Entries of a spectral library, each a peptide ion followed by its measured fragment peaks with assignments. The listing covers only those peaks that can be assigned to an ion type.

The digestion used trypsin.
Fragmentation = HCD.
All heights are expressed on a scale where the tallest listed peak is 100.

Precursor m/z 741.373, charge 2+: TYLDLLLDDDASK
mass=129.102, height=11 y1-H2O
mass=136.075, height=25 immonium Y
mass=147.112, height=10 y1
mass=237.123, height=100 a2
mass=265.118, height=62 b2
mass=287.175, height=31 y3-H2O
mass=342.204, height=13 internal-LDL
mass=392.182, height=12 internal-YLD
mass=493.232, height=16 b4
mass=535.234, height=16 y5
mass=650.261, height=25 y6
mass=763.346, height=45 y7
mass=876.431, height=41 y8
mass=989.514, height=25 y9
mass=1104.542, height=38 y10
mass=1217.623, height=33 y11
Confidence: high, 99%